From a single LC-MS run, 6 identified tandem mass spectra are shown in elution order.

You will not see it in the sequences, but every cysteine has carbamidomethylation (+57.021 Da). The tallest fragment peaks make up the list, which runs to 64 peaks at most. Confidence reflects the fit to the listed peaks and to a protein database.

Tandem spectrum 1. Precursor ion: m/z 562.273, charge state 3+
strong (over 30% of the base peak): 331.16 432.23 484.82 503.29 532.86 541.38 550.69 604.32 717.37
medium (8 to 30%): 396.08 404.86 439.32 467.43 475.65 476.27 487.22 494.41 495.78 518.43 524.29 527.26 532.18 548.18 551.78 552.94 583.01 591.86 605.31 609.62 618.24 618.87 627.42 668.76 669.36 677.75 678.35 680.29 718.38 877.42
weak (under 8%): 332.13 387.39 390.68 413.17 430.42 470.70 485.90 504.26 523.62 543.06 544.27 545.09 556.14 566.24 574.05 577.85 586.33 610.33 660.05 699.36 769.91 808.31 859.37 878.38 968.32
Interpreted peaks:
331.16 → y3
404.86 → b8 2+
432.23 → y4
439.32 → y8 2+
475.65 → b9-H2O 2+
484.82 → b9 2+
494.41 → y9-H2O 2+
503.29 → y5
504.26 → y5 isotope
532.18 → b10-H2O 2+
541.38 → b10 2+
548.18 → b6-H2O
566.24 → b6
586.33 → y6-H2O
591.86 → b11 2+
604.32 → y6
605.31 → y6 isotope
618.24 → b12-H2O 2+
627.42 → b12 2+
668.76 → b13-H2O 2+
677.75 → b13 2+
680.29 → b7
699.36 → y7-H2O
717.37 → y7
718.38 → y7 isotope
769.91 → b15 2+
808.31 → b8
859.37 → y8-H2O
877.42 → y8
878.38 → y8 isotope
968.32 → b9
Suggested sequence: GGHNTVNQCLTATPSK
Assignment confidence: very high, 99%
Intensity explained: 61%; Cleavages seen: 9 of 15; Observed mass: 1683.797 Da

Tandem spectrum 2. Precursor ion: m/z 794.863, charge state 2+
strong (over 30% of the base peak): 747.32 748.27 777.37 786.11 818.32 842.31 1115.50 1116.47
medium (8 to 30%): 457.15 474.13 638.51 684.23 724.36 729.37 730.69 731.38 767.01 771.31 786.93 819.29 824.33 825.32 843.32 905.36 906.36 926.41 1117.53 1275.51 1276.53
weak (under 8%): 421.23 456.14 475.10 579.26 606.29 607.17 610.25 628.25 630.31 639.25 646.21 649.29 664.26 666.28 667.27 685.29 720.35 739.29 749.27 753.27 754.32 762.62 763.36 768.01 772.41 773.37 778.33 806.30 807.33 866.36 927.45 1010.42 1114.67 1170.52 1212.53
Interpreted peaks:
421.23 → y3
456.14 → b5-H2O
457.15 → b5-NH3
474.13 → b5
475.10 → b5 isotope
579.26 → y5
638.51 → y12 2+
666.28 → b7-H2O
667.27 → b7-NH3
684.23 → b7
685.29 → b7 isotope
729.37 → y7-H2O
730.69 → y14 2+
747.32 → y7
748.27 → y7 isotope
753.27 → b8-H2O
754.32 → b8-NH3
771.31 → b8
772.41 → b8 isotope
786.11 → precursor-H2O 2+
818.32 → y8
819.29 → y8 isotope
824.33 → b9-H2O
842.31 → b9
843.32 → b9 isotope
905.36 → y9
906.36 → y9 isotope
1010.42 → b11
1115.50 → y11
1116.47 → y11 isotope
1275.51 → y12
1276.53 → y12 isotope
Suggested sequence: GAGQCPLSAPAGTMDR
Assignment confidence: very high, 99%
Intensity explained: 73%; Cleavages seen: 8 of 15; Observed mass: 1587.711 Da

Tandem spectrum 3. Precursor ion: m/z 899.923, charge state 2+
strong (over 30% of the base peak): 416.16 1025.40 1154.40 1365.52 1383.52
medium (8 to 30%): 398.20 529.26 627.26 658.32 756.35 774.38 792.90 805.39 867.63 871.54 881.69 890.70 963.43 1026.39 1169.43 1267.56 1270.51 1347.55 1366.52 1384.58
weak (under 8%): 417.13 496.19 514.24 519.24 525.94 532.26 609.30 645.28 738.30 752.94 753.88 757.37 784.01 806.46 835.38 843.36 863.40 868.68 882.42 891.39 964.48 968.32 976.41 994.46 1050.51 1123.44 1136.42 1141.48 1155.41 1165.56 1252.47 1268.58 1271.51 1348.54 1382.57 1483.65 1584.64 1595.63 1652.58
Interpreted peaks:
398.20 → y4-H2O
416.16 → y4
514.24 → b5-H2O
529.26 → y5
532.26 → b5
627.26 → b6-H2O
645.28 → b6
658.32 → y6
756.35 → b7-H2O
774.38 → b7
792.90 → y14 2+
805.39 → y7
806.46 → y7 isotope
890.70 → precursor-H2O 2+
968.32 → y8
976.41 → b9-H2O
994.46 → b9
1025.40 → y9
1026.39 → y9 isotope
1123.44 → b10-H2O
1136.42 → y10-H2O
1141.48 → b10
1154.40 → y10
1155.41 → y10 isotope
1252.47 → b11-H2O
1267.56 → y11
1268.58 → y11 isotope
1270.51 → b11
1271.51 → b11 isotope
1365.52 → y12-NH3 or b12-H2O
1382.57 → y12
1383.52 → b12
1384.58 → b12 isotope
1483.65 → y13
1584.64 → y14
1595.63 → b14
1652.58 → b15
Suggested sequence: TITTDIEGYM[Oxidation]ELPDGK
Assignment confidence: very high, 99%
Intensity explained: 77%; Cleavages seen: 13 of 15; Observed mass: 1797.831 Da

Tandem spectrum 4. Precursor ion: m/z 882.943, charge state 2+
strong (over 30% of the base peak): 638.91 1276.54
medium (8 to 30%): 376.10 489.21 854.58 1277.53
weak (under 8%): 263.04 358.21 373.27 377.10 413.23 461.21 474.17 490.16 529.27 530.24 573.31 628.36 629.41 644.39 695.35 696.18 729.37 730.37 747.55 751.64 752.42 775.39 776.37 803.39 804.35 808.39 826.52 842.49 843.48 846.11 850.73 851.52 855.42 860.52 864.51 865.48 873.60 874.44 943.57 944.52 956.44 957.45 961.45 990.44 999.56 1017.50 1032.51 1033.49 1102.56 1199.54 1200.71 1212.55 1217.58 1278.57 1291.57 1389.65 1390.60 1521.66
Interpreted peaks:
263.04 → b2
358.21 → b3-H2O
376.10 → b3
377.10 → b3 isotope
461.21 → a4
474.17 → y4
489.21 → b4
490.16 → b4 isotope
573.31 → y5
638.91 → y12 2+
695.35 → y13 2+
775.39 → y7
943.57 → y9-H2O
944.52 → y9-NH3
961.45 → y9
990.44 → b9
1276.54 → y12
1277.53 → y12 isotope
1291.57 → b12
1389.65 → y13
1390.60 → y13 isotope
1521.66 → b14
Suggested sequence: MMLIPM[Oxidation]ASVMAVTEPK
Assignment confidence: very high, 99%
Intensity explained: 68%; Cleavages seen: 8 of 15; Observed mass: 1763.871 Da

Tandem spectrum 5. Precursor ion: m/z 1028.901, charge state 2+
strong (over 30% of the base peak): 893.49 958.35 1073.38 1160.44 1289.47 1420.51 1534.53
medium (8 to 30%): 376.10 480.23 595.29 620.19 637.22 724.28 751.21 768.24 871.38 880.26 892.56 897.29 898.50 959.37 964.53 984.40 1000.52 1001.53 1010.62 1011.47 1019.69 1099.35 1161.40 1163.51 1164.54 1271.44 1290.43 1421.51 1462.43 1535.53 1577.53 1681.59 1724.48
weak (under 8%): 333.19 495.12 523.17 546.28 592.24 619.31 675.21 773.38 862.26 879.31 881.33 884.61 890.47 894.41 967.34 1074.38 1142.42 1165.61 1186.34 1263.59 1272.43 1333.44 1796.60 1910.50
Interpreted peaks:
333.19 → y2
376.10 → b3
480.23 → y3
495.12 → a4
523.17 → b4
595.29 → y4
619.31 → b5-H2O
620.19 → b5-NH3
637.22 → b5
724.28 → y5
751.21 → b6-NH3
768.24 → b6
871.38 → y6
879.31 → b7-H2O
880.26 → b7-NH3
881.33 → b7-NH3 isotope
897.29 → b7
958.35 → y7
959.37 → y7 isotope
967.34 → b8-NH3
984.40 → b8
1019.69 → precursor-H2O 2+
1073.38 → y8
1074.38 → y8 isotope
1099.35 → b9
1142.42 → y9-H2O
1160.44 → y9
1161.40 → y9 isotope
1186.34 → b10
1271.44 → y10-H2O
1289.47 → y10
1290.43 → y10 isotope
1333.44 → b11
1420.51 → y11
1421.51 → y11 isotope
1462.43 → b12
1534.53 → y12
1535.53 → y12 isotope
1577.53 → b13
1681.59 → y13
1724.48 → b14
1796.60 → y14
1910.50 → b15
Suggested sequence: MEDFNMESDSFEDFWK
Assignment confidence: very high, 99%
Intensity explained: 77%; Cleavages seen: 14 of 15; Observed mass: 2055.787 Da

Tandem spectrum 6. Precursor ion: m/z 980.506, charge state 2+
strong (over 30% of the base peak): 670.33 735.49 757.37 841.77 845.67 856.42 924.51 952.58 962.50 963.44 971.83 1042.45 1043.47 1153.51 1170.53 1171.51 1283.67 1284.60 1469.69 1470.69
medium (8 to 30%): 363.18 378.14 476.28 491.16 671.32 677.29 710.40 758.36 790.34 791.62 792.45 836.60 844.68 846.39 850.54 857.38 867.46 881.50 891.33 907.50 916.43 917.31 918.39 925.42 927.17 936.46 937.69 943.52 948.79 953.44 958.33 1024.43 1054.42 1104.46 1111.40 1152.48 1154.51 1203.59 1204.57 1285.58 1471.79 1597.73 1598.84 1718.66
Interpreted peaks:
363.18 → y3
378.14 → b3
476.28 → y4
491.16 → b4
670.33 → y6
671.32 → y6 isotope
677.29 → b5
735.49 → y12 2+
757.37 → y7
758.36 → y7 isotope
790.34 → b6
841.77 → y14 2+
856.42 → y8
857.38 → y8 isotope
907.50 → b15 2+
918.39 → b7
971.83 → precursor-H2O 2+
1024.43 → y9-H2O
1042.45 → y9
1043.47 → y9 isotope
1104.46 → b8
1152.48 → y10-H2O
1153.51 → y10-NH3
1154.51 → y10-NH3 isotope
1170.53 → y10
1171.51 → y10 isotope
1203.59 → b9
1204.57 → b9 isotope
1283.67 → y11
1284.60 → y11 isotope
1469.69 → y12
1470.69 → y12 isotope
1597.73 → b13
1598.84 → b13 isotope
Suggested sequence: YDVIWIQWVSGHLTDK
Assignment confidence: very high, 99%
Intensity explained: 64%; Cleavages seen: 12 of 15; Observed mass: 1958.997 Da

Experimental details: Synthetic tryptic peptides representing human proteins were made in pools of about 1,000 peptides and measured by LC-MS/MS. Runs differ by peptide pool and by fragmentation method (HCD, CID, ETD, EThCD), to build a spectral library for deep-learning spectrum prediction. Synthetic tryptic peptide pools, 1 h LC gradient, Orbitrap Fusion Lumos, DDA with HCD, ion trap CID, ETD fragmentation methods. Fragmentation type: CID. Fragment masses are of low resolution, good to about 0.5 m/z. The sample consists of synthetic peptides.